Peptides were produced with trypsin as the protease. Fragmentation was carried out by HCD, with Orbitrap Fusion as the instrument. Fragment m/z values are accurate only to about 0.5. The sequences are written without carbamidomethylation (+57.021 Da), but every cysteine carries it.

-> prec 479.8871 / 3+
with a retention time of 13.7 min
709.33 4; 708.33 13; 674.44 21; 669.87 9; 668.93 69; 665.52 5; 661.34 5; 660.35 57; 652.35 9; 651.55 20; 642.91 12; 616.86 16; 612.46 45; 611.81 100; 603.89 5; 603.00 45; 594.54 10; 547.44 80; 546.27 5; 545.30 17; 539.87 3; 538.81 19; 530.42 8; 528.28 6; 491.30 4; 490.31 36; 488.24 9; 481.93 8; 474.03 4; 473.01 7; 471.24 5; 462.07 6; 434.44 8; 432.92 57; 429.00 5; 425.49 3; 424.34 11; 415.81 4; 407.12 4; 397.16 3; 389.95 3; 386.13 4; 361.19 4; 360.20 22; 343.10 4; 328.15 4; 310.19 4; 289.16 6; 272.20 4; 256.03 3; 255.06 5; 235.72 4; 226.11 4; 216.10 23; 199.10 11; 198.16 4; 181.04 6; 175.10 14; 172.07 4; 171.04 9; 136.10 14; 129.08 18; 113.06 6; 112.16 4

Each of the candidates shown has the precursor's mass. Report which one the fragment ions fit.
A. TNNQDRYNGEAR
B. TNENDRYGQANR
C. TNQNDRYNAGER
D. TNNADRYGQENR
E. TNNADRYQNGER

The answer is B, TNENDRYGQANR.

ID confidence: very high, 99%
Explained peaks: [(175.10, "y1+ +R"), (289.16, "y2+ +N"), (360.20, "y3+ +A"), (488.24, "y4+ +Q"), (545.30, "y5+ +G"), (708.33, "y6+ +Y"), (432.92, "y7++ +R"), (490.31, "y8++ +D"), (547.44, "y9++ +N"), (611.81, "y10++ +E"), (668.93, "y11++ +N"), (216.10, "b2+ +TN"), (471.24, "y4-NH3+"), (528.28, "y5-NH3+"), (199.10, "b2-NH3+"), (328.15, "b3-NH3+"), (136.10, "Imm-Y"), (361.19, "y3+ 13C"), (546.27, "y5+ 13C"), (709.33, "y6+ 13C")]